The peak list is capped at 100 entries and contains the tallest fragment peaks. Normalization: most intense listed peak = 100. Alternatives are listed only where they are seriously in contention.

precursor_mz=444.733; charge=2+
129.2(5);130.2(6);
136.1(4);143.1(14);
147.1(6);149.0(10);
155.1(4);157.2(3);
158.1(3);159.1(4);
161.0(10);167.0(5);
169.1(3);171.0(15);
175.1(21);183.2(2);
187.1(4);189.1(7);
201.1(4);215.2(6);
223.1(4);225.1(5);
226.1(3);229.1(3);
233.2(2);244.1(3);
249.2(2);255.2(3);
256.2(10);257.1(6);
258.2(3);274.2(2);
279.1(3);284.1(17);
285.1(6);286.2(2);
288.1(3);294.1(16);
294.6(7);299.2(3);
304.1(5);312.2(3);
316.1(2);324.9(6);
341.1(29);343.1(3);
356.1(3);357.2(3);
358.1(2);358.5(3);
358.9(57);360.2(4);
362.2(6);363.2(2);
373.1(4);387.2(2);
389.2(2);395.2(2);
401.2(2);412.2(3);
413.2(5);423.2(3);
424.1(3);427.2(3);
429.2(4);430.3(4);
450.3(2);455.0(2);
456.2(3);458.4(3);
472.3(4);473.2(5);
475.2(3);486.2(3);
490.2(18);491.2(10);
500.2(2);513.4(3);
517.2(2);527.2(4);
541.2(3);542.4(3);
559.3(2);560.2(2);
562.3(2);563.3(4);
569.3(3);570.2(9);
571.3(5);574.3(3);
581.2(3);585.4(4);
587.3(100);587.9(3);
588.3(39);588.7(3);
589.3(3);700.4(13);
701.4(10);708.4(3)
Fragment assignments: 175.1 [y1+], 304.1 [y2+], 490.2 [y3+], 587.3 [y4+], 294.1 [y4++], 700.4 [y5+], 189.1 [b2+], 585.4 [b5+], 570.2 [y4-NH3+], 171.0 [b2-H2O+], 284.1 [b3-H2O+], 161.0 [a2+], 274.2 [a3+], 159.1 [Imm-W]
Match: STLPWER
Probability: 99%
Modified residues: none | Formula: C40H61N11O12 | Explained intensity: 35% | Backbone bonds with an ion: 5 of 6 | Protein match: Uncharacterized protein (Tery_1090, Q116W8) | Order taken from the database: S1-T2

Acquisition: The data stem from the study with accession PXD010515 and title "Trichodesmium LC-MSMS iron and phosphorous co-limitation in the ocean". The sample under study is from Trichodesmium erythraeum IMS101. The sample: strain: IMS101. Digestion of the proteins employed trypsin. Instrument | Orbitrap Fusion. Low-resolution MS/MS; allow 0.5 m/z on fragment masses.